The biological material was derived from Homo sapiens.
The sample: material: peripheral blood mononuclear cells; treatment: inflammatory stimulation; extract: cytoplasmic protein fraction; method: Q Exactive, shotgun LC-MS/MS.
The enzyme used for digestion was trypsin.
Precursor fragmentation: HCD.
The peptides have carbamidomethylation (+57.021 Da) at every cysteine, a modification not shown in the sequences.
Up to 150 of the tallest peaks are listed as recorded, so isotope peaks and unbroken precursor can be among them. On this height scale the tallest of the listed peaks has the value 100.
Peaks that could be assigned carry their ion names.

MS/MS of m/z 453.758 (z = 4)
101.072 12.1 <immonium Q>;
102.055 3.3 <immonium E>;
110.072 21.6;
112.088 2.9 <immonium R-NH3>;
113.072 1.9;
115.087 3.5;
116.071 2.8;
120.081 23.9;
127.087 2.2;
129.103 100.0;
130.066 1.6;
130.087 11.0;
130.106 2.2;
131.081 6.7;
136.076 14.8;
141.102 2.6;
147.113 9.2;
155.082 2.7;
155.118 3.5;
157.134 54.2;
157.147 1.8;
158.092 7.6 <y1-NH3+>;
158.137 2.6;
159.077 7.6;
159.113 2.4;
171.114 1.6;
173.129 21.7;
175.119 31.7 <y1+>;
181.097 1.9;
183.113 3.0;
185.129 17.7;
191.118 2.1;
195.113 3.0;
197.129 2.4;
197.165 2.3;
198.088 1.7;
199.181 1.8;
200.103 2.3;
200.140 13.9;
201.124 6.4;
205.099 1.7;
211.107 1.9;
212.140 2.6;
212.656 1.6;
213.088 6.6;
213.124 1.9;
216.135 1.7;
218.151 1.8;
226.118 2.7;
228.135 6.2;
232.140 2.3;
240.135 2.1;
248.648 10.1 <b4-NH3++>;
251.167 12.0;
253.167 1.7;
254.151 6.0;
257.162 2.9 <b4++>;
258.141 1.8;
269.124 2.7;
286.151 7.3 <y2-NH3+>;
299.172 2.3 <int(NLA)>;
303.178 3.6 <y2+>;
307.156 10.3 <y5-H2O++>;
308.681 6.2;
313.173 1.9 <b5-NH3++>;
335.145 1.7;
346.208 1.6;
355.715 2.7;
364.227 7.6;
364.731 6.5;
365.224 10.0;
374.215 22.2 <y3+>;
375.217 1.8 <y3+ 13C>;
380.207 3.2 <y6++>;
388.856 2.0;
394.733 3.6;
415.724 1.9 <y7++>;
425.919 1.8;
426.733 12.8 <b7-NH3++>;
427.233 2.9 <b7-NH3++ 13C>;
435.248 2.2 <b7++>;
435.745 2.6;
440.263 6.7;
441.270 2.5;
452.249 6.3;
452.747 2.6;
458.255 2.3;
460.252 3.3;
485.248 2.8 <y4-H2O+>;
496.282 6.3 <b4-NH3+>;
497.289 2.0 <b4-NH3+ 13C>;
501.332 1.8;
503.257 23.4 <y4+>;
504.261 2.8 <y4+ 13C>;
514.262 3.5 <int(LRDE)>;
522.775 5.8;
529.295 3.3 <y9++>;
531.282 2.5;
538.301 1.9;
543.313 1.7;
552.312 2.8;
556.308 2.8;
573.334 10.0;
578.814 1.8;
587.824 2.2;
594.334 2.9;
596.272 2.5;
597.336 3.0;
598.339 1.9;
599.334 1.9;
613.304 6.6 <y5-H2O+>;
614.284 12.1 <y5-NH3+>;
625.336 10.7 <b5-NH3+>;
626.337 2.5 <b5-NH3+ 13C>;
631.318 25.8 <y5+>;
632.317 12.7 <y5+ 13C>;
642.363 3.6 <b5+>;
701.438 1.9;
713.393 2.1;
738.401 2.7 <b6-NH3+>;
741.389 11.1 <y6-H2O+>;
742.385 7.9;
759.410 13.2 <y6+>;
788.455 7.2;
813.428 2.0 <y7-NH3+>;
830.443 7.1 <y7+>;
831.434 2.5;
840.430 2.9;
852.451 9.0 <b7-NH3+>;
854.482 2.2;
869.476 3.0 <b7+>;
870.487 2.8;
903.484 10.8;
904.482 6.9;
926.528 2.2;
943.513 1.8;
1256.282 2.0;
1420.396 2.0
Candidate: KLRDEINLAKQEAQR [0.99]
Modified residues: none
Elemental formula: C76H134N26O25
Theoretical neutral mass: 1811.0013 Da
Intensity explained: 34%
Source protein: Stromal interaction molecule 1 (STIM1, Q13586)
Likely co-fragmented peptide: ALASIDSKLNQAK/3 at m/z 453.59, with 147.113 is y1+ | 185.129 is b2+ | 218.151 is y2+ | 346.208 is y3+ | 460.252 is y4+ | 573.334 is y5+ | 903.484 is y8+